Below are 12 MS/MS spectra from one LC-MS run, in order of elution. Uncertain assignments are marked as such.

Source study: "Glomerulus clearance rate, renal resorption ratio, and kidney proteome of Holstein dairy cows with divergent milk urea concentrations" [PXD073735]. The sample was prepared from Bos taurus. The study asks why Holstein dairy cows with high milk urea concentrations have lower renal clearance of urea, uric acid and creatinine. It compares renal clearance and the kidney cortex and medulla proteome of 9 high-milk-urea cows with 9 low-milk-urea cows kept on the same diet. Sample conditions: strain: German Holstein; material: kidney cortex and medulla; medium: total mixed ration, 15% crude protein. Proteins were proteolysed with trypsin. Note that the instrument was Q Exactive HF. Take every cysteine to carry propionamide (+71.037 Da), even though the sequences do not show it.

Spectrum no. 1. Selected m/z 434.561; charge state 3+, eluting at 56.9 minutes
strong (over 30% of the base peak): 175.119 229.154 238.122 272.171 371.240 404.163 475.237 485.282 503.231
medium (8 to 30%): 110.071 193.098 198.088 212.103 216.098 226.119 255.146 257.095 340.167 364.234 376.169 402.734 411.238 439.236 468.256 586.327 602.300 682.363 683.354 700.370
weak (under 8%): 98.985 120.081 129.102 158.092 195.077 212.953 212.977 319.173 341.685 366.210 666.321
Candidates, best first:
1) [Formyl]-PMFVVNTNVPR (90%)
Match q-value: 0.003
Residues the ladder does not order: P1-M2
Annotated peaks: immonium F at 120.081, y1-NH3 at 158.092, y1 at 175.119, int NT-H2O at 198.088, int NT at 216.098, y2-NH3 at 255.146, b2 at 257.095, y2 at 272.171, y6-H2O^2+ at 341.685, y3 at 371.240, a3 at 376.169, b3 at 404.163, y4-NH3 at 468.256, a4 at 475.237, y4 at 485.282, b4 at 503.231, y5 at 586.327, b5 at 602.300, y6-H2O at 682.363, y6 at 700.370

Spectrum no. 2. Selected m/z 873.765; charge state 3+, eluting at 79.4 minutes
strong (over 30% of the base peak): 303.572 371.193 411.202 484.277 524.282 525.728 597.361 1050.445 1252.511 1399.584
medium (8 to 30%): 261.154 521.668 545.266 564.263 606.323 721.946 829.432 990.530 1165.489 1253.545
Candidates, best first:
1) LEQILPNAQLVFSDPSQCDSNTK selected as M+1 (85%)
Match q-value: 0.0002
Residues the ladder does not order: L1-Q3, P6-V11, P15-C18, D19-K23
Annotated peaks: b3 at 371.193, int PNAQ at 411.202, b4 at 484.277, int PNAQL at 524.282, y9^2+ at 525.728, y5 at 564.263, b5 at 597.361, b9-NH3 at 990.530, y9 at 1050.445, y10 at 1165.489, y11 at 1252.511, y12 at 1399.584

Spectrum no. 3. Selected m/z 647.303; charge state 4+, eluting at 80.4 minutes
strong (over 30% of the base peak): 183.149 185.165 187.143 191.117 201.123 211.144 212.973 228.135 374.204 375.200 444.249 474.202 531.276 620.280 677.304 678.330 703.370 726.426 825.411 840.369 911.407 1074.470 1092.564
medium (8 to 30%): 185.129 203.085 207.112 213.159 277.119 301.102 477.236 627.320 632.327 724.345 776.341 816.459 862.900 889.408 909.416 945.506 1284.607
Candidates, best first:
1) SAM[Oxidation]SVQSSLVMYPIYAYGSEEQK selected as M+2 (90%)
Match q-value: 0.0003
Residues the ladder does not order: S1-M11, P13-I14, G18-K23
Annotated peaks: int YPI at 374.204, b5-H2O at 474.202, y6 at 677.304, y12^2+ at 724.345, y7 at 840.369, b9-H2O at 889.408, y8 at 911.407, y9 at 1074.470, y11 at 1284.607

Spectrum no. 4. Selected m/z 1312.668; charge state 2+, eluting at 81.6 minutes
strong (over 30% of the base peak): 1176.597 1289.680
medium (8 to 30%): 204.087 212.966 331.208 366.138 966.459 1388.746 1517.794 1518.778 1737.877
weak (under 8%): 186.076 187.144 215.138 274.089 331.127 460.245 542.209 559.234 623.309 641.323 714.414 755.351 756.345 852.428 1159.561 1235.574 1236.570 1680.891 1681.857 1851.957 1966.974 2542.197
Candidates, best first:
1) TIIDNTDLGYEVLPINTQYEGVR selected as M+1 (99%)
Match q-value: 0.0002
Residues the ladder does not order: T1-I2, I3-L8, G9-Y10, P14-I15, T17-Q18, G21-R23
Annotated peaks: a2 at 187.144, b2 at 215.138, y3 at 331.208, y4 at 460.245, y5 at 623.309, b7-H2O at 755.351, b7-NH3 at 756.345, y7 at 852.428, y8 at 966.459, y10-NH3 at 1159.561, y10 at 1176.597, b11 at 1235.574, b11 iso1 at 1236.570, y11 at 1289.680, y12 at 1388.746, y13 at 1517.794, y15 at 1737.877

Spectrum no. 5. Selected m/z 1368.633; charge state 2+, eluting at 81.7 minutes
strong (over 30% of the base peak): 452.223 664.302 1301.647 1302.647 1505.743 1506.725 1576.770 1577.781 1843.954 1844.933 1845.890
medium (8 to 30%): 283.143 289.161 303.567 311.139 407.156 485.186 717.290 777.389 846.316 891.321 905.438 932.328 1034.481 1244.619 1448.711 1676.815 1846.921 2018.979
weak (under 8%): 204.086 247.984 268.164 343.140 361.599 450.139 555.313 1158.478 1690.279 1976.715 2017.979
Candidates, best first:
1) YFYDQCPAVAGFGPIEQLPDYNR selected as M+2 (99%)
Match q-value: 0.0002
Residues the ladder does not order: Y1-F2, Y3-Q5, P7-V9, P14-I15, P19-D20, N22-R23
Annotated peaks: int PAV at 268.164, a2 at 283.143, y2 at 289.161, b2 at 311.139, int CPA at 343.140, int YDQ at 407.156, y3 at 452.223, y5 at 664.302, b5 at 717.290, y6 at 777.389, b6 at 891.321, y7 at 905.438, y8 at 1034.481, b9 at 1158.478, y10 at 1244.619, y11 at 1301.647, y11 iso1 at 1302.647, y12 at 1448.711, y13 at 1505.743, y14 at 1576.770, y14 iso1 at 1577.781, y17 at 1843.954, y18 at 2017.979, y18 iso1 at 2018.979

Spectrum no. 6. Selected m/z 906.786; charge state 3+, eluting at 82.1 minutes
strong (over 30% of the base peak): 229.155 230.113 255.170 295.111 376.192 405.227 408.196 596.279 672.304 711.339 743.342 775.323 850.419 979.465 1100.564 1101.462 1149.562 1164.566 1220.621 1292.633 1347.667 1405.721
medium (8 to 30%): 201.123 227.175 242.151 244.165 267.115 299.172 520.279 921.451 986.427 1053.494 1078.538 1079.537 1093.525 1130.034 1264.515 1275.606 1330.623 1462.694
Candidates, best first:
1) GLQELASPVCSVDPTAVETNMVMVR selected as M+1 (90%)
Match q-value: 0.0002
Residues the ladder does not order: G1-Q3, E4-A6, S7-V12, P14-T15, T19-V22, M23-R25
Annotated peaks: b3 at 299.172, y3 at 405.227, y7 at 850.419, y8 at 979.465, y19^2+ at 1053.494, y9 at 1078.538, y9 iso1 at 1079.537, y10 at 1149.562, y12-NH3 at 1330.623, y12 at 1347.667, y13 at 1462.694

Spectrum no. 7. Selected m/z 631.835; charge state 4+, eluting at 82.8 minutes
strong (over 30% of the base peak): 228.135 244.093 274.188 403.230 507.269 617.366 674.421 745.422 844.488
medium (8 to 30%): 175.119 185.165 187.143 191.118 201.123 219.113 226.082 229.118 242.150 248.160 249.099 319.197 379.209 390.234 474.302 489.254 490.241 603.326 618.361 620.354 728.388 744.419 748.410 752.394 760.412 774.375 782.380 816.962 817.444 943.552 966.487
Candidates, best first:
1) QHLQIQSSQSSLNEVVQNLAATK selected as M+1 (95%)
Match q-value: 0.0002
Residues the ladder does not order: Q1-L3, S7-E14, N18-L19, T22-K23
Annotated peaks: int SL at 201.123, int NE-H2O at 226.082, int LN at 228.135, int EV at 229.118, int LQ at 242.150, int NE at 244.093, y2 at 248.160, b2-NH3 at 249.099, y3 at 319.197, b3 at 379.209, y4 at 390.234, b4-H2O at 489.254, b4-NH3 at 490.241, b4 at 507.269, b5-NH3 at 603.326, y6 at 617.366, b5 at 620.354, y7-NH3 at 728.388, y7 at 745.422, b6 at 748.410, b14-NH3^2+ at 782.380, y8 at 844.488, y9 at 943.552

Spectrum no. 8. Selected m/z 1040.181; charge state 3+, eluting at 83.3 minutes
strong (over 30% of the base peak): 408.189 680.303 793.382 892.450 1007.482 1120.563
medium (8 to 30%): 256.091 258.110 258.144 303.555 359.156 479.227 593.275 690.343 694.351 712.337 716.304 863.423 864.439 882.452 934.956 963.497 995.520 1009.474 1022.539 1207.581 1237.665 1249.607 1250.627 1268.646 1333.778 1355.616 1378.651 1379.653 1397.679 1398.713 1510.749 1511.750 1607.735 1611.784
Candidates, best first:
1) DSAPVLEGLKEEEITQEEIDVLSNACSK selected as M+1 (99%)
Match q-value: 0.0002
Residues the ladder does not order: D1-E7, G8-L9, K10-E12, C26-K28
Annotated peaks: b3-H2O at 256.091, int KE at 258.144, int TQE at 359.156, y3 at 408.189, y4 at 479.227, y5 at 593.275, y6 at 680.303, b13-H2O^2+ at 690.343, b7-H2O at 694.351, b7 at 712.337, y7 at 793.382, b9-H2O at 864.439, b9 at 882.452, y8 at 892.450, b17^2+ at 934.956, y9 at 1007.482, y10 at 1120.563, y11 at 1249.607, b12-H2O at 1250.627, b12 at 1268.646, y12 at 1378.651, b13-H2O at 1379.653, b13 at 1397.679, b14 at 1510.749, b14 iso1 at 1511.750, y14 at 1607.735, b15 at 1611.784

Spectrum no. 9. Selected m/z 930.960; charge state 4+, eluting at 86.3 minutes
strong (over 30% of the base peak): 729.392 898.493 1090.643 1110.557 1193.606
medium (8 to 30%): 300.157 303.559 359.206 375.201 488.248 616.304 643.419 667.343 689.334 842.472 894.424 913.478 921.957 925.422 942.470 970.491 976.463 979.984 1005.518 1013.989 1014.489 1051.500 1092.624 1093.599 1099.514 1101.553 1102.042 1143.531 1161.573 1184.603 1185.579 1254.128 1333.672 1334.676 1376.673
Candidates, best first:
1) KREDAITQQNTMQNEAVSLLDPGSSYLLQEPSR selected as M+2 (70%)
2) KREDAITQQNTMQN[Deamidated]EAVSLLDPGSSYLLQEPSR selected as M+1 (10%)
The extra dalton could be deamidation or an isotope peak.
Annotated peaks for the first candidate: int DAI at 300.157, y3 at 359.206, y4 at 488.248, y5 at 616.304, y12^2+ at 667.343, y6 at 729.392, y7 at 842.472, b15^2+ at 894.424, b18-H2O^2+ at 1013.989, b18-NH3^2+ at 1014.489, y10-H2O at 1161.573, b10 at 1184.603, b21^2+ at 1193.606, y12 at 1333.672, y12 iso1 at 1334.676

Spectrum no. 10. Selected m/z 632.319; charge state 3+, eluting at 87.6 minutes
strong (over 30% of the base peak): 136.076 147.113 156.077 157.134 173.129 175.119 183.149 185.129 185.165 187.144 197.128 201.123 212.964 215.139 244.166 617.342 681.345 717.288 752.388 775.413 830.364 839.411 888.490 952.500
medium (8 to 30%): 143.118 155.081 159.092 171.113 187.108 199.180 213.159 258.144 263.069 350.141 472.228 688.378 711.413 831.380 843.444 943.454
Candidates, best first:
1) DM[Oxidation]ANPTALLLSAVM[Dioxidation]MLR (50%)
2) DM[Oxidation]ANPTALLLSAVMM[Dioxidation]LR (35%)
The doubt is over which residue is modified.
Annotated peaks for the first candidate: y1 at 175.119, int SAV at 258.144, b2 at 263.069, y5 at 681.345, b7 at 717.288, y6 at 752.388, b8 at 830.364, y7 at 839.411, b9 at 943.454, y8 at 952.500

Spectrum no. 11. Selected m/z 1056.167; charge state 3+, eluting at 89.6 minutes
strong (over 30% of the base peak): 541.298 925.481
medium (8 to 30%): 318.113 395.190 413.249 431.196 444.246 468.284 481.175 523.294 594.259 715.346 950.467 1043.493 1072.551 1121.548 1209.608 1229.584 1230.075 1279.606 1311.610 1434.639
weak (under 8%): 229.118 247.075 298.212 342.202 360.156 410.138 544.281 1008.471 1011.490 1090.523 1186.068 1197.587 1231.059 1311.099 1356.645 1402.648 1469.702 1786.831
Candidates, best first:
1) ALIDMYSEGVADLGEMIM[Oxidation]HFPLCPPAEK selected as M+2 (95%)
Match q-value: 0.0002
Residues the ladder does not order: A1-I3, D4-M5, G9-V10, A11-D12, G14-I17, P21-L22, P25-K28
Annotated peaks: int ID at 229.118, int DM at 247.075, b3 at 298.212, int GEM at 318.113, int LID at 342.202, int PPAE at 395.190, int DMY at 410.138, int LGEM at 431.196, y4 at 444.246, y5-H2O at 523.294, y5 at 541.298, b5 at 544.281, y6 at 715.346, y8 at 925.481, y16^2+ at 950.467, y18-CH4SO^2+ at 1011.490, y18^2+ at 1043.493, y9 at 1072.551, y20^2+ at 1121.548, y21^2+ at 1186.068, y10 at 1209.608, y22^2+ at 1229.584, y23^2+ at 1311.099, y23^2+ iso1 at 1311.610, y11 at 1356.645, y15 at 1786.831

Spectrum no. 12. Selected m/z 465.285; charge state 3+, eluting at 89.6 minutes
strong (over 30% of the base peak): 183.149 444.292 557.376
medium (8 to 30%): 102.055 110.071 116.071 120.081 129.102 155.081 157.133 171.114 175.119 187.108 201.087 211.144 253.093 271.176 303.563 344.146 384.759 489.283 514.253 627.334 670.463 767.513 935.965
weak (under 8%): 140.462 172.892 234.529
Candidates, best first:
1) AEE[Methyl]LGLPILGVLR (85%)
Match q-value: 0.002
Residues the ladder does not order: A1-E2, L4-G5, G10-L12
Annotated peaks: immonium E at 102.055, int LG at 171.114, y1 at 175.119, int LP-CO at 183.149, b2 at 201.087, int LP at 211.144, y2-NH3 at 271.176, b3 at 344.146, y4 at 444.292, b5 at 514.253, y5 at 557.376, b6 at 627.334, y6 at 670.463, y7 at 767.513